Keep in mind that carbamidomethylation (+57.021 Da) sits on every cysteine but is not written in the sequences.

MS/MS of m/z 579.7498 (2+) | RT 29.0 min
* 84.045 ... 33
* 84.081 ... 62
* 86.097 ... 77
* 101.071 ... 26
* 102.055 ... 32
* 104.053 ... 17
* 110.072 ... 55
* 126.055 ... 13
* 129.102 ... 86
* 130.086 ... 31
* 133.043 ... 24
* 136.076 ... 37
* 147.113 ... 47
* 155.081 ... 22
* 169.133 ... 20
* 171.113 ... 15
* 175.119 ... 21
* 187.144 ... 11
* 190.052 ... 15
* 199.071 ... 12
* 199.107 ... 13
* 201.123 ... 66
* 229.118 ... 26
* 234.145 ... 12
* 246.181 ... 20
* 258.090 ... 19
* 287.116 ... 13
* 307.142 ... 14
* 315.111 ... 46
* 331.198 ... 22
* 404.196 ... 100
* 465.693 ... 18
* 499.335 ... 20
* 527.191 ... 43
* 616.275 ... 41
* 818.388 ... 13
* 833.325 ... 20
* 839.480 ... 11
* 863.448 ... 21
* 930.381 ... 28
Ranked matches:
1) VEPGCPDPCK	very strong
Elemental formula: C47H75N13O17S2 | Calculated mass: 1157.4845 Da | Error: +0.4 ppm | Intensity explained: 59% | Cleavages seen: 6 of 9 | Order taken from the database: V1-E2, G4-C5, P6-D7
What each peak is: 84.045 -> imm(E-18); 84.081 -> imm(K-17); 102.055 -> imm(E); 129.102 -> y1-18; 130.086 -> y1-17; 133.043 -> imm(C(cam)); 147.113 -> y1; 201.123 -> a2; 229.118 -> b2; 307.142 -> y2; 315.111 -> internal PGC; 404.196 -> y3; 465.693 -> y8(2+); 527.191 -> internal PGCPD; 616.275 -> y5; 833.325 -> y7; 930.381 -> y8

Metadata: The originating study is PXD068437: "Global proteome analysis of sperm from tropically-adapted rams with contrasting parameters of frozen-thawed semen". The sample derives from Ovis aries. The sample: strain: hair sheep. Proteolytic enzyme: trypsin. Note that the instrument was Q Exactive Plus.